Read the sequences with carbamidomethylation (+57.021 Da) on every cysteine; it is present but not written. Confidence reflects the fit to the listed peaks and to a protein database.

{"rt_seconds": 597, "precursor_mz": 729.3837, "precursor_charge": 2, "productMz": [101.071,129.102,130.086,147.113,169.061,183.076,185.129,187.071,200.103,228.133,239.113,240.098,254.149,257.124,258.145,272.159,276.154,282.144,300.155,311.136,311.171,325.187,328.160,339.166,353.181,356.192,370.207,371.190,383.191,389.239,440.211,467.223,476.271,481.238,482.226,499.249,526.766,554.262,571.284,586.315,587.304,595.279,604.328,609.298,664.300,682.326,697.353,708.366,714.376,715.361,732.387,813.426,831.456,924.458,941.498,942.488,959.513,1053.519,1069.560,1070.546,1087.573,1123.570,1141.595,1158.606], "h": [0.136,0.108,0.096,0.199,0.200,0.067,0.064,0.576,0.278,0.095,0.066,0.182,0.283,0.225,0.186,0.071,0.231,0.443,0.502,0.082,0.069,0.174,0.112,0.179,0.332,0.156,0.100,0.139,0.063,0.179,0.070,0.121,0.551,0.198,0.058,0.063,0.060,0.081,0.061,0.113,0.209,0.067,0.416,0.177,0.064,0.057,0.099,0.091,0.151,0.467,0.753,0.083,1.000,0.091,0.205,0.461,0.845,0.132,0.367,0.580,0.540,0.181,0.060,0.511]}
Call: EGLAQQVQQSLEK [high, 99%]
Elemental formula: C61H104N18O23 | Calculated monoisotopic mass: 1456.7522 Da | Precursor mass error: +0.5 ppm | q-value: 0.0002 | Neutral mass: 1456.753 Da | Order not shown by the fragments: E1-G2
Marked peaks: [(147.11, "y1"), (276.15, "y2"), (389.24, "y3"), (476.27, "y4"), (604.33, "y5"), (732.39, "y6"), (831.46, "y7"), (959.51, "y8"), (1087.57, "y9"), (1158.61, "y10"), (187.07, "b2"), (300.16, "b3"), (371.19, "b4"), (499.25, "b5"), (129.10, "y1-H2O"), (130.09, "y1-NH3"), (258.15, "y2-H2O"), (586.32, "y5-H2O"), (587.30, "y5-NH3"), (714.38, "y6-H2O"), (715.36, "y6-NH3"), (941.50, "y8-H2O"), (942.49, "y8-NH3"), (1069.56, "y9-H2O"), (1070.55, "y9-NH3"), (169.06, "b2-H2O"), (282.14, "b3-H2O"), (353.18, "b4-H2O"), (481.24, "b5-H2O"), (482.23, "b5-NH3"), (609.30, "b6-H2O"), (708.37, "b7-H2O"), (272.16, "a3"), (185.13, "int LA"), (200.10, "int AQ"), (228.13, "int QV"), (257.12, "int QQ"), (328.16, "int AQQ"), (356.19, "int QQV"), (370.21, "int GLAQ"), (101.07, "immonium Q")]

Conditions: Cleaved with trypsin. Instrument of acquisition: Orbitrap Fusion Lumos.